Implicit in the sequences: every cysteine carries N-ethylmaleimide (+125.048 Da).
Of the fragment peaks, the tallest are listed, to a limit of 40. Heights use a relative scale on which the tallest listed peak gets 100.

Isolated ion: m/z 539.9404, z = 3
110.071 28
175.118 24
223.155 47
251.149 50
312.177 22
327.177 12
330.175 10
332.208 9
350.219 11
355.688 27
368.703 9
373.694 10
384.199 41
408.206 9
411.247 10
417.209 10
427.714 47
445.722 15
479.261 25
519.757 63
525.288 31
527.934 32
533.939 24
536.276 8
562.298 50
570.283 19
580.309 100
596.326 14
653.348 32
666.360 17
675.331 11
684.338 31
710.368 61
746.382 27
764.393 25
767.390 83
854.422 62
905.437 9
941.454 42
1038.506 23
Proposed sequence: HIVETPSSGGGANVHR (prob. 99%)
Monoisotopic mass: 1616.8019 Da | Precursor error: -1.6 ppm | Explained intensity: 93% | Cleavages seen: 14 of 15
Fragment assignments:
110.071 28 <immonium H>
175.118 24 <y1>
223.155 47 <a2>
251.149 50 <b2>
312.177 22 <y2>
327.177 12 <y6^2>
330.175 10 <b6-18^2>
332.208 9 <b3-18>
350.219 11 <b3>
355.688 27 <y7^2>
368.703 9 <?>
373.694 10 <b7-18^2>
384.199 41 <y8^2>
408.206 9 <?>
411.247 10 <y3>
417.209 10 <b8-18^2>
427.714 47 <y9^2>
445.722 15 <b9-18^2>
479.261 25 <b4>
519.757 63 <y11^2>
525.288 31 <y4>
527.934 32 <?>
533.939 24 <p-18^3>
536.276 8 <?>
562.298 50 <b5-18>
570.283 19 <y12^2>
580.309 100 <b5>
596.326 14 <y5>
653.348 32 <y6>
666.360 17 <?>
675.331 11 <y14-18^2>
684.338 31 <y14^2>
710.368 61 <y7>
746.382 27 <b7-18>
764.393 25 <b7>
767.390 83 <y8>
854.422 62 <y9>
905.437 9 <?>
941.454 42 <y10>
1038.506 23 <y11>

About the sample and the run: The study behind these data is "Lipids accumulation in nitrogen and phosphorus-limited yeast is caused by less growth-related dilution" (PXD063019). Species listed for the study: Yarrowia lipolytica and Rhodotorula toruloides. Sample details: strain: IFO0880; material: cells; method: label-free data-dependent acquisition, Orbitrap Fusion Lumos. Protease used: trypsin. Precursor fragmentation: HCD.